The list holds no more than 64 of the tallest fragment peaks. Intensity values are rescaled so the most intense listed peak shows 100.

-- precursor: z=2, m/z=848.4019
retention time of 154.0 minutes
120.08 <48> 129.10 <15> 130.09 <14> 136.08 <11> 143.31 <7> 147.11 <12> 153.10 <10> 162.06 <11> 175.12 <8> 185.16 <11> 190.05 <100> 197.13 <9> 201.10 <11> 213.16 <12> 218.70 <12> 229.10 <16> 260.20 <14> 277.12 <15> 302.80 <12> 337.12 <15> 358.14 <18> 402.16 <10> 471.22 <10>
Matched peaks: 147.11 = y1 +K, 260.20 = y2 +I, 190.05 = b1 +(ac)-M(ox), 337.12 = b2 +F, 129.10 = y1-H2O, 130.09 = y1-NH3, 162.06 = a1, 185.16 = int. VI-CO, 201.10 = int. PM-CO, 213.16 = int. VI, 229.10 = int. PM, 277.12 = int. FE, 358.14 = int. EPM, 402.16 = int. TNDA, 471.22 = int. PMEL, 120.08 = immonium F
Ranking:
1. (ac)-M(ox)FEPMELTNDAVIK, 0.80
2. (ac)-MFEPM(ox)ELTNDAVIK, 0.05
Localization is not certain.
Protein's organism: Proteus mirabilis; Measured neutral mass: 1694.789 Da

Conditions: Species in the dataset: Candida albicans and Proteus mirabilis HI4320. Digestion enzyme: trypsin. MS instrument: Q Exactive HF.